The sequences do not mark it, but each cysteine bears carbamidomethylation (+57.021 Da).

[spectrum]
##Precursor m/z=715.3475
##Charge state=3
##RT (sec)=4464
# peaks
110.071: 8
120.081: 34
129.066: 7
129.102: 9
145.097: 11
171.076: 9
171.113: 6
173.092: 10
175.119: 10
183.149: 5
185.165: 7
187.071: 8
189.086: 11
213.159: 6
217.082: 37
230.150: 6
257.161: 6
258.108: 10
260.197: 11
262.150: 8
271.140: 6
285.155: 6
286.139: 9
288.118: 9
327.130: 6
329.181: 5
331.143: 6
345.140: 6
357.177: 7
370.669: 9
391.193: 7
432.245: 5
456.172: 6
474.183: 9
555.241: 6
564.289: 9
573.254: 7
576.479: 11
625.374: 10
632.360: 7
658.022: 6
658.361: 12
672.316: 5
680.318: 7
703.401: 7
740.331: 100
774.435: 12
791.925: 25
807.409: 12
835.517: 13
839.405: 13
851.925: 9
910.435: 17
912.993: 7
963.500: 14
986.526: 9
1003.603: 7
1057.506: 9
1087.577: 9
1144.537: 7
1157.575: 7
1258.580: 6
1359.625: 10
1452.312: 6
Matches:
- TDAGEVVITNSFAVPHDESR (confidence 99%)
Modified residues: none
Share of listed intensity explained: 60%
Bond coverage: 16 of 19
Taxon: Phaffia rhodozyma
Precursor neutral mass: 2143.021 Da
Order taken from the database: T1-D2, P15-D17
Peak identities:
| m/z | ion |
|---|---|
| 110.07 | imm. H |
| 120.08 | imm. F |
| 129.07 | int. AG |
| 171.11 | int. AV |
| 175.12 | y1 |
| 185.17 | int. VI-28 |
| 187.07 | int. DA |
| 189.09 | a2 |
| 213.16 | int. VI |
| 217.08 | b2 |
| 258.11 | int. AGE |
| 262.15 | y2 |
| 286.14 | int. GEV |
| 288.12 | b3 |
| 327.13 | b4-18 |
| 329.18 | int. ITN |
| 345.14 | b4 |
| 357.18 | int. AGEV |
| 370.67 | y6^2 |
| 391.19 | y3 |
| 456.17 | b5-18 |
| 474.18 | b5 |
| 555.24 | b6-18 |
| 573.25 | b6 |
| 672.32 | b7 |
| 680.32 | y12^2 |
| 740.33 | y6 |
| 839.41 | y7 |
| 910.44 | y8 |
| 1057.51 | y9 |
| 1144.54 | y10 |
| 1258.58 | y11 |
| 1359.63 | y12 |

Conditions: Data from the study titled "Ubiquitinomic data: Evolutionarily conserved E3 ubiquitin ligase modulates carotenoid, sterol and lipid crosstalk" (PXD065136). The sample material stems from Phaffia rhodozyma. Conditions of this sample: strain: CBS 6938; genotype: wild type; material: cells; time: 12 h culture; extract: K-ε-GG ubiquitin remnant peptide enrichment. Digested with trypsin. The fragmentation method was HCD, and the measurements were made on Q Exactive HF-X.